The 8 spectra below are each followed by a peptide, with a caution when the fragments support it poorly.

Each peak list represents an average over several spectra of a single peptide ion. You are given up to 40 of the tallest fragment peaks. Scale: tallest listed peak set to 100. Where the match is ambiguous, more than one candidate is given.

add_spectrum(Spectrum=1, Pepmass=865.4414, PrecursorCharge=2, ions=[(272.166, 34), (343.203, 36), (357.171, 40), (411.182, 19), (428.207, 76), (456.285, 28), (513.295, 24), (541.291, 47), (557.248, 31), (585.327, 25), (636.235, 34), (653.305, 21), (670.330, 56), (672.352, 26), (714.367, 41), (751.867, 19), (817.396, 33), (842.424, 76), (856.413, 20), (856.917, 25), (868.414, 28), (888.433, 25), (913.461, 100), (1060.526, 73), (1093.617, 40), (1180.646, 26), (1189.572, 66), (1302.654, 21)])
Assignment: INEALEFAQEELAPR [99%]
Share of listed intensity explained: 81%
Peak identities: y(2) at 272.166 | y(3) at 343.203 | b(3) at 357.171 | b(4)-NH3 at 411.182 | b(4) at 428.207 | y(4) at 456.285 | a(5) at 513.295 | b(5) at 541.291 | y(5) at 585.327 | b(6)-NH3 at 653.305 | b(6) at 670.330 | y(6) at 714.367 | y(13) 2+ at 751.867 | b(7) at 817.396 | y(7) at 842.424 | p-NH3 2+ at 856.917 | b(8) at 888.433 | y(8) at 913.461 | y(9) at 1060.526 | y(10) at 1189.572 | y(11) at 1302.654

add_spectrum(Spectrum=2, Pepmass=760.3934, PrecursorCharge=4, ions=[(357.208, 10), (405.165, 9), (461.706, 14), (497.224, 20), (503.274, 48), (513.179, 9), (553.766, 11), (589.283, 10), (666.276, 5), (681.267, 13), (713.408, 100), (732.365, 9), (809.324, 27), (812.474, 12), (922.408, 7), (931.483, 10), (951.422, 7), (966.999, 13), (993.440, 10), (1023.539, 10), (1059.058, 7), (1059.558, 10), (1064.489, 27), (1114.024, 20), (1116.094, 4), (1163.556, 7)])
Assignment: HQC[Carbamidomethyl]SPAQLALAWVLHQGDDVVPIPGTTK [90%]
Share of listed intensity explained: 96%
Peak identities: y(7) 2+ at 357.208 | b(7) 2+ at 405.165 | b(8) 2+ at 461.706 | b(9) 2+ at 497.224 | y(5) at 503.274 | b(4) at 513.179 | b(10) 2+ at 553.766 | b(11) 2+ at 589.283 | b(6) at 681.267 | y(7) at 713.408 | y(14) 2+ at 732.365 | b(7) at 809.324 | y(8) at 812.474 | b(8) at 922.408 | y(17) 2+ at 931.483 | y(18) 2+ at 966.999 | b(9) at 993.440 | y(19) 2+ at 1023.539 | y(20) 2+ at 1059.058 | y(20) 2+ isotope at 1059.558 | b(19) 2+ at 1064.489 | b(20) 2+ at 1114.024 | b(21) 2+ at 1163.556

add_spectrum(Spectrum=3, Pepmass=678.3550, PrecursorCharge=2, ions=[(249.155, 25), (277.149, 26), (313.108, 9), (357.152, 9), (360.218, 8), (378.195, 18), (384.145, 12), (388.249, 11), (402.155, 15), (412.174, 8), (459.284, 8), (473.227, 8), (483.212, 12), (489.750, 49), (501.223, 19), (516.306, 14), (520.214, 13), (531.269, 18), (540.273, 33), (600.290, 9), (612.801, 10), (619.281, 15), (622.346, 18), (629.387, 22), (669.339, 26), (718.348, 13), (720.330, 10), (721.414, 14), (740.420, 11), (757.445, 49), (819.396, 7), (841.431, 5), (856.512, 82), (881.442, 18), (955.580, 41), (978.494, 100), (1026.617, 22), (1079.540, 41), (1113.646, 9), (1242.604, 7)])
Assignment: IYTPC[Carbamidomethyl]VYVVNK [99%]
Share of listed intensity explained: 56%
Peak identities: a(2) at 249.155 | b(2) at 277.149 | int. PC[Carbamidomethyl]V at 357.152 | y(3) at 360.218 | b(3) at 378.195 | y(4) at 459.284 | y(8) 2+ at 489.750 | int. PC[Carbamidomethyl]VY at 520.214 | y(9)-H2O 2+ at 531.269 | y(9) 2+ at 540.273 | y(10)-H2O 2+ at 612.801 | int. PC[Carbamidomethyl]VYV at 619.281 | y(5) at 622.346 | p-H2O 2+ at 669.339 | int. PC[Carbamidomethyl]VYVV at 718.348 | y(6) at 721.414 | y(7) at 881.442 | y(8) at 978.494 | y(9) at 1079.540 | y(10) at 1242.604

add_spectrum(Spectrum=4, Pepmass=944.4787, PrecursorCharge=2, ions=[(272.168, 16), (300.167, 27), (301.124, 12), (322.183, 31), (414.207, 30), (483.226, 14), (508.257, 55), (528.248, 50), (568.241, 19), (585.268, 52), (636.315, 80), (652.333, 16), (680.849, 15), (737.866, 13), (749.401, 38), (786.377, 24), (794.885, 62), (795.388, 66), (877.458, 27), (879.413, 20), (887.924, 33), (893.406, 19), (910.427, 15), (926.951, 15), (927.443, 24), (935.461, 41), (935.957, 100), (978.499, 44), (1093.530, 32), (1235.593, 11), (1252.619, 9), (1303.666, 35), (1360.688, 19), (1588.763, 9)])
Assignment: IWNNGPLDTQIQWFR [99%]
Share of listed intensity explained: 95%
Peak identities: a(2) at 272.168 | b(2) at 300.167 | int. WN at 301.124 | y(2) at 322.183 | b(3) at 414.207 | y(3) at 508.257 | b(4) at 528.248 | b(5)-NH3 at 568.241 | b(5) at 585.268 | y(4) at 636.315 | y(10) 2+ at 652.333 | y(11) 2+ at 680.849 | y(12) 2+ at 737.866 | y(5) at 749.401 | y(13)-NH3 2+ at 786.377 | y(13) 2+ at 794.885 | y(13) 2+ isotope at 795.388 | y(6) at 877.458 | y(14)-NH3 2+ at 879.413 | y(14) 2+ at 887.924 | b(8)-NH3 at 893.406 | b(8) at 910.427 | p-H2O 2+ at 935.461 | p-NH3 2+ at 935.957 | y(7) at 978.499 | y(8) at 1093.530 | b(11)-NH3 at 1235.593 | b(11) at 1252.619 | y(10) at 1303.666 | y(11) at 1360.688 | y(13) at 1588.763

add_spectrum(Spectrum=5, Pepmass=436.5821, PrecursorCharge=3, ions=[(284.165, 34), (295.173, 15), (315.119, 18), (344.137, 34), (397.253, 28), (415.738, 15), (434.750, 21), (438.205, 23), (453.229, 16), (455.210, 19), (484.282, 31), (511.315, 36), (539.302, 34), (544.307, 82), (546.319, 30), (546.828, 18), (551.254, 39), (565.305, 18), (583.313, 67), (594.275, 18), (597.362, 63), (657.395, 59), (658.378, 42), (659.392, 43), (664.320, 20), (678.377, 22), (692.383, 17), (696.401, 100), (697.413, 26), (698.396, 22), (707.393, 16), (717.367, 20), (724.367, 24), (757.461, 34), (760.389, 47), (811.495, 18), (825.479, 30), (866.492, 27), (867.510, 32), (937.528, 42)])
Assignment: LADAAGLIDAIHK [99%]
Share of listed intensity explained: 29%
Peak identities: y(2) at 284.165 | y(3) at 397.253 | y(5)-H2O at 565.305 | y(5) at 583.313 | y(6)-H2O at 678.377 | y(6) at 696.401 | y(6) isotope at 697.413 | b(8)-H2O at 707.393 | y(8) at 866.492 | y(9) at 937.528

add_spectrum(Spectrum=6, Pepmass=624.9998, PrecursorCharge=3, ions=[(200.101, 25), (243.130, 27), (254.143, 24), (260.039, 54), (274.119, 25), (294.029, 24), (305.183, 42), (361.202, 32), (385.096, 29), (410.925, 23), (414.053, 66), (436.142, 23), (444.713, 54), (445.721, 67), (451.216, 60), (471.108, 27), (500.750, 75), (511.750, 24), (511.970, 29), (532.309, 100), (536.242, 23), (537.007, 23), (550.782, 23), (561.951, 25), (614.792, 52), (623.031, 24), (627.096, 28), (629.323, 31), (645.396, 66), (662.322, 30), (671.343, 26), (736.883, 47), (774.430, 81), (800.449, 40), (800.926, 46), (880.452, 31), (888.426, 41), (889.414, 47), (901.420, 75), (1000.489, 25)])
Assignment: LC[Carbamidomethyl]ALRDGDVVELGAVTGK [90%]
Share of listed intensity explained: 45%
Peak identities: int. EL at 243.130 | b(2) at 274.119 | y(3) at 305.183 | b(8) 2+ at 451.216 | b(9) 2+ at 500.750 | y(6) at 532.309 | b(11) 2+ at 614.792 | y(7) at 645.396 | b(12) 2+ at 671.343 | y(8) at 774.430 | y(16) 2+ at 800.449 | y(17) 2+ at 880.452 | b(8) at 901.420 | b(9) at 1000.489

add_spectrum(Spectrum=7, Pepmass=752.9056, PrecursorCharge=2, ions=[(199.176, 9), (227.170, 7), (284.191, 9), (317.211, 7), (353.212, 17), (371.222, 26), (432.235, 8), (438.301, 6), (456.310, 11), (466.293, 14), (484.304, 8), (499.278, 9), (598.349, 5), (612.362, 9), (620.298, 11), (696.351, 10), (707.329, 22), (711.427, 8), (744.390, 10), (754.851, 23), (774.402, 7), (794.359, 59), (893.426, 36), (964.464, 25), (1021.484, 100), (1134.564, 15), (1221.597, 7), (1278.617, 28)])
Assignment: IIGSIGAVSSGMDLGK [99%]
Share of listed intensity explained: 90%
Peak identities: a(2) at 199.176 | b(2) at 227.170 | b(3) at 284.191 | y(3) at 317.211 | b(4)-H2O at 353.212 | b(4) at 371.222 | y(4) at 432.235 | a(5) at 456.310 | b(5)-H2O at 466.293 | b(5) at 484.304 | b(7) at 612.362 | y(6) at 620.298 | y(15) 2+ at 696.351 | y(7) at 707.329 | b(8) at 711.427 | p-NH3 2+ at 744.390 | y(8) at 794.359 | y(9) at 893.426 | y(10) at 964.464 | y(11) at 1021.484 | y(12) at 1134.564 | y(13) at 1221.597 | y(14) at 1278.617

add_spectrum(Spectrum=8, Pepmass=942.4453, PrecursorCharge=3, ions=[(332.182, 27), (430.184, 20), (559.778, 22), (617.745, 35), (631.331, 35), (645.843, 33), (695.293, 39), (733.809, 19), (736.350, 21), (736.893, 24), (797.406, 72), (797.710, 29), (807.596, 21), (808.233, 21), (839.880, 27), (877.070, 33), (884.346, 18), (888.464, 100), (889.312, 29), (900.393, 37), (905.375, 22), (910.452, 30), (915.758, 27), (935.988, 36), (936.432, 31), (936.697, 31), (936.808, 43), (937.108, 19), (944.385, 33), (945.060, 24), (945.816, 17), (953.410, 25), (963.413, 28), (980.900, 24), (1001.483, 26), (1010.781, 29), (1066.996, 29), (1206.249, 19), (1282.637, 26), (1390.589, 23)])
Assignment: HQLGSGDMHPGDPHLVAEYAQHGFPK [60%]
Peak identities: b(7) at 695.293 | b(14) 2+ at 733.809 | y(14) 2+ at 797.406 | b(16) 2+ at 839.880 | p-H2O 3+ at 936.432 | b(9) at 963.413

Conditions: Sample organism: Zea mays. For these spectra the fragmentation method was CID.